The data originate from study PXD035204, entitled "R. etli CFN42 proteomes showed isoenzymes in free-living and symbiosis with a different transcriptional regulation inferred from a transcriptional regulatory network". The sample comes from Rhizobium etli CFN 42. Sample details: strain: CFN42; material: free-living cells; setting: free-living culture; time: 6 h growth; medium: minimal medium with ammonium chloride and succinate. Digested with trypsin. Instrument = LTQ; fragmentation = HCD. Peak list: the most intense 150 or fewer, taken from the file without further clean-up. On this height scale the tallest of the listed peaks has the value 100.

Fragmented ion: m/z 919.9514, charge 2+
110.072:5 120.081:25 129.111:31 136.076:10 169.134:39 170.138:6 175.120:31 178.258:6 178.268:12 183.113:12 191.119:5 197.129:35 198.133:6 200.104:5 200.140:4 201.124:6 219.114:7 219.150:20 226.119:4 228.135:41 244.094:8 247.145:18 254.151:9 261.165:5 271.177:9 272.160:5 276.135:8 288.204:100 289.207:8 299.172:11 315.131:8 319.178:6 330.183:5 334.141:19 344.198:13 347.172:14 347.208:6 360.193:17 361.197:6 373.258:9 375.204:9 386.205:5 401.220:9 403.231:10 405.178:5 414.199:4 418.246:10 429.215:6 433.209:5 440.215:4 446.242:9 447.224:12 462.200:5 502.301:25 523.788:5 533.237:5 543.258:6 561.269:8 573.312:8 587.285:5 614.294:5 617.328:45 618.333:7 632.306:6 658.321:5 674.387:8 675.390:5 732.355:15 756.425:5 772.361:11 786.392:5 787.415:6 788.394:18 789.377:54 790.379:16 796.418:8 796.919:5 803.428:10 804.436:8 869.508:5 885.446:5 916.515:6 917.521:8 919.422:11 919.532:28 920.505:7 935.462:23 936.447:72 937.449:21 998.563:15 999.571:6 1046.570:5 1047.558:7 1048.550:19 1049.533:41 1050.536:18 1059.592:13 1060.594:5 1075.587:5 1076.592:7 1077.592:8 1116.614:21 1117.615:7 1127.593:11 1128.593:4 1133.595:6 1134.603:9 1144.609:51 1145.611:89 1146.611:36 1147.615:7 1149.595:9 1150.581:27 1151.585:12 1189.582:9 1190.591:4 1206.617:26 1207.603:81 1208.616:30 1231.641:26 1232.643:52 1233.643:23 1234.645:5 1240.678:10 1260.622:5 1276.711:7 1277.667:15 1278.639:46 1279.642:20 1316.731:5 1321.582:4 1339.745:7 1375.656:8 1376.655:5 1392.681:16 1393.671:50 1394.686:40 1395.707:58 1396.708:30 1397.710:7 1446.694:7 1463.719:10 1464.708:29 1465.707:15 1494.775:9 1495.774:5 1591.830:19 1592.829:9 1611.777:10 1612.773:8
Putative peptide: GAVFADAGTLFGN[Deamidated]DVDLR - 0.99
Formula: C81H123N21O28
Precursor error: +2.0 ppm
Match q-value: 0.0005
Protein match: Outer membrane protein assembly factor BamA (omp1, Q2K8Y0)
Protein positions: 707-724
Observed mass: 1837.888 Da
Order not fixed by the main ion series: G1-V3
Identified fragments:
  288.204 y2
  1207.603 y11
  936.447 y8
  789.377 y7
  1393.671 y13
  1278.639 y12
  617.328 y5
  228.135 b3
  1049.533 y9
  1394.686 y13 isotope
  175.120 y1
  1208.616 y11 isotope
  1464.708 y14
  1150.581 y10
  120.081 imm(F)
  502.301 y4
  937.449 y8 isotope
  1279.642 y12 isotope
  219.150 VF-CO internal
  334.141 FAD internal
  247.145 VF internal
  1050.536 y9 isotope
  790.379 y7 isotope
  732.355 y6
  1465.707 y14 isotope
  1151.585 y10 isotope
  772.361 b9-H2O
  418.246 a5
  403.231 y3
  1611.777 y15
  375.204 b4
  254.151 GTL-H2O internal
  1189.582 y11-H2O
  271.177 y2-NH3
  446.242 b5
  289.207 y2 isotope
  1612.773 y15 isotope
  244.094 DAG internal
  561.269 b6
  1375.656 y13-H2O
  315.131 ADAG internal
  618.333 y5 isotope
  1446.694 y14-H2O
  219.114 FA internal
  347.208 a4
  543.258 b6-H2O
  632.306 b7
  1260.622 y12-H2O
  433.209 VFAD internal
  1376.655 y13-H2O isotope
  614.294 b7-H2O
  885.446 b10-H2O
  405.178 FADA internal
  272.160 GTL internal
  191.119 FA-CO internal
  386.205 y3-NH3
  200.140 a3
  1190.591 y11-H2O isotope